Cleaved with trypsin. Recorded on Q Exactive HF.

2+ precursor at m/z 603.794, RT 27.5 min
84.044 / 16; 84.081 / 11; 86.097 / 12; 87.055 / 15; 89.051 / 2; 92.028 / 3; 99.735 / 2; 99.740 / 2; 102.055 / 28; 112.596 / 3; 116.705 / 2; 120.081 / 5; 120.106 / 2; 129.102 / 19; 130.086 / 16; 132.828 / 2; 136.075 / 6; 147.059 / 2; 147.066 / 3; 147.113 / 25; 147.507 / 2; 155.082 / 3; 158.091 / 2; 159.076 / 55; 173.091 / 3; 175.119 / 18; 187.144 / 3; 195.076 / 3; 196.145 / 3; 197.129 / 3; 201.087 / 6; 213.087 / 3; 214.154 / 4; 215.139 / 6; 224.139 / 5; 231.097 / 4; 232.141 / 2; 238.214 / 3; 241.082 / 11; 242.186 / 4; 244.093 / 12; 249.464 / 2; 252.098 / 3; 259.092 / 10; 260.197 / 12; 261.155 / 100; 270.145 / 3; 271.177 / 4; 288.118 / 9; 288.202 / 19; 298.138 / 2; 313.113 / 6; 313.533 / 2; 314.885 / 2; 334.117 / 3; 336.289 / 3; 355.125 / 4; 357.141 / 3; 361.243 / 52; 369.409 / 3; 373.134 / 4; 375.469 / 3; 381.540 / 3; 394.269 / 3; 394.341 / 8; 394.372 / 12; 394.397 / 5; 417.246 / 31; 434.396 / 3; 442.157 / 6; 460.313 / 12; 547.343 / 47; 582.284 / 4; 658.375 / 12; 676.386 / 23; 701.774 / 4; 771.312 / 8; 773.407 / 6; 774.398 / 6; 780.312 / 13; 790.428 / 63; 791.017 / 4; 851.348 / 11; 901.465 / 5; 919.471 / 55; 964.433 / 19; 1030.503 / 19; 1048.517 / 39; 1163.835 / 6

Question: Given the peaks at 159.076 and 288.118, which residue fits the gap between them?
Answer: The peaks are 129.042 apart, matching glutamate (E) with residue mass 129.043.

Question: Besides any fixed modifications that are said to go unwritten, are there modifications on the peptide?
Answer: No reportable modification.

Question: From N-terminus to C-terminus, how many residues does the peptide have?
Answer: 11 residues.

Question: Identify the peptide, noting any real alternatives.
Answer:
- SAEENESVTLK	0.99

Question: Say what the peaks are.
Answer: 147.11 -> y_1 +K, 260.20 -> y_2 +L, 361.24 -> y_3 +T, 460.31 -> y_4 +V, 547.34 -> y_5 +S, 676.39 -> y_6 +E, 790.43 -> y_7 +N, 919.47 -> y_8 +E, 1048.52 -> y_9 +E, 159.08 -> b_2 +SA, 288.12 -> b_3 +E, 129.10 -> y_1-H2O, 130.09 -> y_1-NH3, 242.19 -> y_2-H2O, 658.38 -> y_6-H2O, 773.41 -> y_7-NH3, 901.47 -> y_8-H2O, 1030.50 -> y_9-H2O, 173.09 -> internal AE-CO, 187.14 -> internal TL-CO, 197.13 -> internal TL-H2O, 201.09 -> internal AE, 215.14 -> internal TL, 231.10 -> internal EE-CO, 241.08 -> internal EE-H2O, 244.09 -> internal EN, 259.09 -> internal EE, 355.13 -> internal EEN-H2O, 373.13 -> internal EEN, 84.04 -> imm E-H2O, 84.08 -> imm K-NH3, 86.10 -> imm L/I, 87.06 -> imm N, 102.06 -> imm E

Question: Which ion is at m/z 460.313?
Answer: That's y_4 at m/z 460.313, in other words the last 4 residues (VTLK), charge 1+.

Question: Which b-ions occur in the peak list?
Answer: b2 and b3.